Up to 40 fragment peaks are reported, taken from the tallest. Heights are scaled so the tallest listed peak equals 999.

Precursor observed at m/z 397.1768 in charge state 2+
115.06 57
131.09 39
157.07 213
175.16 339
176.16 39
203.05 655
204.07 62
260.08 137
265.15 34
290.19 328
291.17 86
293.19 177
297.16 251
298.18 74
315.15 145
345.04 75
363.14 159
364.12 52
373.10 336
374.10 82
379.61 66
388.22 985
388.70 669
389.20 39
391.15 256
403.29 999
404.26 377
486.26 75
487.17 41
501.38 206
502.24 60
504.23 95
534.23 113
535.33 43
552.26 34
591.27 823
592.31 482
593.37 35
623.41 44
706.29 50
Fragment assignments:
  157.07 y1-H2O+
  175.16 y1+
  203.05 b2+
  260.08 b3+
  290.19 y2+
  363.14 a4+
  373.10 b4-H2O+
  374.10 b4-H2O+ isotope
  388.22 prec-H2O++
  391.15 b4+
  403.29 y3+
  404.26 y3+ isotope
  486.26 b5-H2O+
  504.23 b5+
  534.23 y4+
  535.33 y4+ isotope
  591.27 y5+
  706.29 y6+
Hits:
- SDGMIDR (very strong)
Theoretical neutral mass: 792.3436 Da
Mass error: -5.7 ppm
Matched intensity: 69%
Neutral mass: 792.339 Da
Residues whose order the peaks leave open: none

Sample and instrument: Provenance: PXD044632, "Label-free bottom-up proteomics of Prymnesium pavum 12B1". The sample was prepared from Prymnesium parvum. Sample conditions: strain: 12B1; material: lyophilized cell pellet; extract: tryptic peptides (urea/SDS lysate). The digestion used trypsin. Acquired on Orbitrap Fusion with CID. MS2 resolution: low (0.5 m/z tolerance).